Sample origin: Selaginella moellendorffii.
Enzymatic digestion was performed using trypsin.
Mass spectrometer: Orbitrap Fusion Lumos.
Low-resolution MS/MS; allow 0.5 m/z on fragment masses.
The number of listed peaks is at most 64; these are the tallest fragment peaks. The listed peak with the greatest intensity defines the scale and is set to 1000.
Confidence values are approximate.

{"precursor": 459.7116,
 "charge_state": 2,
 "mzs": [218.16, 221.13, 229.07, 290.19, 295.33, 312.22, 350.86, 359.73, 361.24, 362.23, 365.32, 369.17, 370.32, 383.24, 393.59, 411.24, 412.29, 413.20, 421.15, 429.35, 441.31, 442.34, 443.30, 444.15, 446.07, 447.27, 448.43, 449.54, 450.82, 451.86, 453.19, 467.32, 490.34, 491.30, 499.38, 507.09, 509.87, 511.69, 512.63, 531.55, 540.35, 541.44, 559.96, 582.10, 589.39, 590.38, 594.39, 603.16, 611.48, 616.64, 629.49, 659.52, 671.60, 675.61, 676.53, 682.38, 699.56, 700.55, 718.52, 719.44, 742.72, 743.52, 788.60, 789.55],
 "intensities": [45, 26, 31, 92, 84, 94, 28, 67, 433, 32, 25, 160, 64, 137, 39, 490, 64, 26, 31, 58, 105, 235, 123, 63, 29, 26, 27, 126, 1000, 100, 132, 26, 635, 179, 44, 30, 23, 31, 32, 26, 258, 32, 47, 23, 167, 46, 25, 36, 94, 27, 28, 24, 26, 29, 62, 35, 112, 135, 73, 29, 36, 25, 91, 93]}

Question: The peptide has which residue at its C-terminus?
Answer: That is arginine (R).

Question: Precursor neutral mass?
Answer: Computed: 917.409 Da. Method: (m/z − 1.00728) × 2.

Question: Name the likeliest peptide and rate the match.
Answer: EAEVEADR - near certain

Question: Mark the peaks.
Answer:
| m/z | ion |
|---|---|
| 290.19 | y2 |
| 295.33 | y5++ |
| 312.22 | b3-H2O |
| 361.24 | y3 |
| 362.23 | y3 isotope |
| 411.24 | b4-H2O |
| 412.29 | b4-H2O isotope |
| 429.35 | b4 |
| 450.82 | precursor-H2O++ |
| 490.34 | y4 |
| 491.30 | y4 isotope |
| 540.35 | b5-H2O |
| 541.44 | b5-H2O isotope |
| 589.39 | y5 |
| 590.38 | y5 isotope |
| 629.49 | b6 |
| 718.52 | y6 |
| 719.44 | y6 isotope |
| 789.55 | y7 |